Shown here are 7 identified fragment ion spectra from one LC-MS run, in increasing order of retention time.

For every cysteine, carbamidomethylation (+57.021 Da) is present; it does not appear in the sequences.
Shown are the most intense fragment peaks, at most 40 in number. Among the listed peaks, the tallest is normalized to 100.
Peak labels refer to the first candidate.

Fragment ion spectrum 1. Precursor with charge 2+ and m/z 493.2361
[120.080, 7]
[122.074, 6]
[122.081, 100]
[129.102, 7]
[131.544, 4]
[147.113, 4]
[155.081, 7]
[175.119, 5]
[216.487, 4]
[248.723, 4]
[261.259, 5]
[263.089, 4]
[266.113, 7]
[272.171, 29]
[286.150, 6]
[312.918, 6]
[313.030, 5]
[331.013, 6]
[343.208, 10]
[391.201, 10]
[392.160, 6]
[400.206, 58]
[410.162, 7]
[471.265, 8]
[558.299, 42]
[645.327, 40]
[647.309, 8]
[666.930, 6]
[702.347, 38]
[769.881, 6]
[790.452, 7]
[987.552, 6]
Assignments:
mz,ion
175.119,y1 +R
272.171,y2 +P
343.208,y3 +A
471.265,y4 +Q
558.299,y5 +S
645.327,y6 +S
702.347,y7 +G
400.206,y8^2 +P
391.201,y8-H2O^2
266.113,b3-H2O
410.162,b5-H2O
155.081,GP internal
ID: EGPGSSQAPR (firm)
Modifications: none
Bond coverage: 8 of 9
Precursor neutral mass: 984.458 Da

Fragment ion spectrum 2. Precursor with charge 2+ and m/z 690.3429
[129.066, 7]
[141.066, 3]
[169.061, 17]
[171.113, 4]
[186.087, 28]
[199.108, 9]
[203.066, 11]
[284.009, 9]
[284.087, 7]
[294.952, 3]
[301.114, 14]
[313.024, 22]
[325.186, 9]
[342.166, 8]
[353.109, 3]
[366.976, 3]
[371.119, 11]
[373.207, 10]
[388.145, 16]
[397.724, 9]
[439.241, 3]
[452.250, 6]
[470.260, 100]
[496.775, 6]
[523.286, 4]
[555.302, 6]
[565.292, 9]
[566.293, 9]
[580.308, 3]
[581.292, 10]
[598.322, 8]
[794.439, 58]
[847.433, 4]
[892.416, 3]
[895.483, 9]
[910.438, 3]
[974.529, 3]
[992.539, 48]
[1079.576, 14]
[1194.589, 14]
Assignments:
mz,ion
373.207,y3 +PEK
470.260,y4 +P
598.322,y5 +Q
794.439,y7 +PV
397.724,y7^2
895.483,y8 +T
992.539,y9 +P
496.775,y9^2
1079.576,y10 +S
1194.589,y11 +D
186.087,b2 +GQ
301.114,b3 +D
388.145,b4 +S
452.250,y4-H2O
580.308,y5-H2O
581.292,y5-NH3
439.241,y8-H2O^2
974.529,y9-H2O
169.061,b2-NH3
284.087,b3-NH3
371.119,b4-NH3
892.416,b9-H2O
171.113,PT-CO internal
199.108,PT internal
203.066,DS internal
325.186,PVQ internal
523.286,PTPVQ internal
ID: GQDSPTPVQPPEK (firm)
Modifications: none
Bond coverage: 8 of 12
Precursor neutral mass: 1378.671 Da

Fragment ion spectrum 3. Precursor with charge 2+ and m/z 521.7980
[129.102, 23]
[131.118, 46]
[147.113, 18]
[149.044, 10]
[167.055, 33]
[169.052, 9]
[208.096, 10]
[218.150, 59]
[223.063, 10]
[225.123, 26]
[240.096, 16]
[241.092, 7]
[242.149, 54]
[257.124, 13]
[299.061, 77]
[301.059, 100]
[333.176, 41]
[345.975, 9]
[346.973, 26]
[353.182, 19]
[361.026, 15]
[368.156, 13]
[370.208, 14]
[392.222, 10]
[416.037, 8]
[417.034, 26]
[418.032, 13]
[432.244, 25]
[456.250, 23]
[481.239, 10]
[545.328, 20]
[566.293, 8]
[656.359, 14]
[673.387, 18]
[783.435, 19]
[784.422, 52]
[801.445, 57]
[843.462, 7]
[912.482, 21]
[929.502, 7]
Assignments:
mz,ion
147.113,y1 +K
218.150,y2 +A
333.176,y3 +D
432.244,y4 +V
545.328,y5 +L
673.387,y6 +Q
801.445,y7 +Q
929.502,y8 +Q
242.149,b2 +LQ
370.208,b3 +Q
129.102,y1-H2O
656.359,y6-NH3
783.435,y7-H2O
784.422,y7-NH3
392.222,y7-H2O^2
912.482,y8-NH3
456.250,y8-H2O^2
225.123,b2-NH3
353.182,b3-NH3
481.239,b4-NH3
257.124,QQ internal
ID: LQQQLVDAK (firm)
Modifications: none
Bond coverage: 8 of 8
Precursor neutral mass: 1041.581 Da

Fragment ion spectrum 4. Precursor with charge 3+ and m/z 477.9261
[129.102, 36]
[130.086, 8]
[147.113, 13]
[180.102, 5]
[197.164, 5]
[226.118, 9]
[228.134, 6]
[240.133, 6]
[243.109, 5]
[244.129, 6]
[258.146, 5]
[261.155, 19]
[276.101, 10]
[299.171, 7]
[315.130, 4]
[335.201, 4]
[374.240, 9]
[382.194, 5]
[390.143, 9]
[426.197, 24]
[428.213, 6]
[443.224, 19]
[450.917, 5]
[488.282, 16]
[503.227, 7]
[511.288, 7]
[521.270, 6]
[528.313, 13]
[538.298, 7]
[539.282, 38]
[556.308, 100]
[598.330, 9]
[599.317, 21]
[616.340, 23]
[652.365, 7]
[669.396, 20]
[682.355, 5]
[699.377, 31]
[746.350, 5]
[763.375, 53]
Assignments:
mz,ion
147.113,y1 +K
261.155,y2 +N
374.240,y3 +L
488.282,y4 +N
616.340,y5 +Q
763.375,y6 +M(+15.99)
382.194,y6^2
258.146,b2 +KE
443.224,b4 +AN
556.308,b5 +L
669.396,b6 +L
335.201,b6^2
129.102,y1-H2O
130.086,y1-NH3
244.129,y2-NH3
599.317,y5-NH3
699.377,y6-CH4SO
746.350,y6-NH3
240.133,b2-H2O
426.197,b4-NH3
538.298,b5-H2O
539.282,b5-NH3
652.365,b6-NH3
528.313,a5
228.134,NL internal
243.109,QN internal
276.101,M(+15.99)Q internal
299.171,ANL internal
315.130,EAN internal
390.143,M(+15.99)QN internal
428.213,EANL internal
503.227,LM(+15.99)QN internal
ID: KEANLLM(+15.99)QNLNK (firm)
Modifications: oxidation on M7
Bond coverage: 9 of 11
Precursor neutral mass: 1430.756 Da

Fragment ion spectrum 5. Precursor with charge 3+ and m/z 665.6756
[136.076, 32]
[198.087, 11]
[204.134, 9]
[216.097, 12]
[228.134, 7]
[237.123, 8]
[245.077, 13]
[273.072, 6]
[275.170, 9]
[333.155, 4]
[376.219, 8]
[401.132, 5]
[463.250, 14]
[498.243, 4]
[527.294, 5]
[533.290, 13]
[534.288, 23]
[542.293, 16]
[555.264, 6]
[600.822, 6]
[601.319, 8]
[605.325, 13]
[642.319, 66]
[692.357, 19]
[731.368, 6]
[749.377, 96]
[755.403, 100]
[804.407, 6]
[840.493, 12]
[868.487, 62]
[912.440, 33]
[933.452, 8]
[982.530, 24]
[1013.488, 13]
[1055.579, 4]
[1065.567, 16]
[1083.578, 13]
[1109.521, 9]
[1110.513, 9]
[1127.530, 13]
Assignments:
mz,ion
204.134,y2 +GK
275.170,y3 +A
376.219,y4 +T
463.250,y5 +S
534.288,y6 +A
605.325,y7 +A
692.357,y8 +S
749.377,y9 +G
912.440,y10 +Y
1013.488,y11 +T
1127.530,y12 +N
527.294,b4
642.319,b5 +D
755.403,b6 +I
868.487,b7 +I
982.530,b8 +N
1083.578,b9 +T
542.293,b9^2
731.368,b13^2
498.243,y11-H2O^2
1109.521,y12-H2O
1110.513,y12-NH3
555.264,y12-H2O^2
1065.567,b9-H2O
533.290,b9-H2O^2
840.493,a7
1055.579,a9
198.087,NT-H2O internal
216.097,NT internal
228.134,IN internal
245.077,ED internal
136.076,imm. Y
ID: RQLEDIINTYGSAASTAGK (firm)
Modifications: none
Bond coverage: 14 of 18
Precursor neutral mass: 1994.005 Da

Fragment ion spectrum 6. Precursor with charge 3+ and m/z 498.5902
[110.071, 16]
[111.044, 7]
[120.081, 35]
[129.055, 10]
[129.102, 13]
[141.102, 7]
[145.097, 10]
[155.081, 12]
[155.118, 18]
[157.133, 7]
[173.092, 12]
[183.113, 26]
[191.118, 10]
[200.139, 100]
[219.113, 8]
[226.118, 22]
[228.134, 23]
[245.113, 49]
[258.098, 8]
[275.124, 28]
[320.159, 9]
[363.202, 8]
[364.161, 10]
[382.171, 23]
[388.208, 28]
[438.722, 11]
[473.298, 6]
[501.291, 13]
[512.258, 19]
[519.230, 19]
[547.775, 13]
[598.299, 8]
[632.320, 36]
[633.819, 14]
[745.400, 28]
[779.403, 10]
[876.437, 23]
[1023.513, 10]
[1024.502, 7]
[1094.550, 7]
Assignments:
mz,ion
245.113,y2 +PE
382.171,y3 +H
519.230,y4 +H
632.320,y5 +I
745.400,y6 +I
876.437,y7 +M
438.722,y7^2
1023.513,y8 +F
512.258,y8^2
1094.550,y9 +A
547.775,y9^2
598.299,y10^2 +T
633.819,y11^2 +A
228.134,b2 +NL
364.161,y3-H2O
200.139,a2
145.097,AT-CO internal
155.081,AT-H2O internal
173.092,AT internal
191.118,AF-CO internal
219.113,AF internal
275.124,HH internal
320.159,TAF internal
388.208,IHH internal
501.291,IIHH internal
110.071,imm. H
120.081,imm. F
ID: NLATAFMIIHHPE (firm)
Modifications: none
Bond coverage: 10 of 12
Precursor neutral mass: 1492.749 Da

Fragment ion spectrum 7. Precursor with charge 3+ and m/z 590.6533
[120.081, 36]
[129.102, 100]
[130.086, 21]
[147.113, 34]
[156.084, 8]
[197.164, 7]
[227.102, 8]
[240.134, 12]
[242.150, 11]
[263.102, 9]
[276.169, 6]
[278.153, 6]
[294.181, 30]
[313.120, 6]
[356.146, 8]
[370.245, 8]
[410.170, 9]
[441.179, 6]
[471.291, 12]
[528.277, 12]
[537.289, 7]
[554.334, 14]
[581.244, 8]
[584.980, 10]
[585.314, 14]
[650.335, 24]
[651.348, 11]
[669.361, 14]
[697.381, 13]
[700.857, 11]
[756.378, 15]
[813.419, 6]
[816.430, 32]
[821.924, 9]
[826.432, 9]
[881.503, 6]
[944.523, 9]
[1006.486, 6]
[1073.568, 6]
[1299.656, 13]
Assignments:
mz,ion
147.113,y1 +K
294.181,y2 +F
554.334,y4 +FL
669.361,y5 +D
816.430,y6 +F
944.523,y7 +K
1073.568,y8 +E
537.289,y8^2
1299.656,y10 +PE
650.335,y10^2
700.857,y11^2 +T
370.245,b3 +KLQ
471.291,b4 +T
826.432,b7 +PEE
129.102,y1-H2O
130.086,y1-NH3
276.169,y2-H2O
651.348,y5-H2O
528.277,y8-H2O^2
756.378,y12-NH3^2
584.980,precursor-NH3^3
227.102,PE internal
242.150,LQ internal
263.102,FD internal
356.146,PEE internal
410.170,FDF internal
120.081,imm. F
585.314,precursor-NH3^3 13C
ID: KLQTPEEKFDFLFK (firm)
Modifications: none
Bond coverage: 9 of 13
Precursor neutral mass: 1768.938 Da

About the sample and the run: Source species: Homo sapiens. The method of fragmentation was HCD.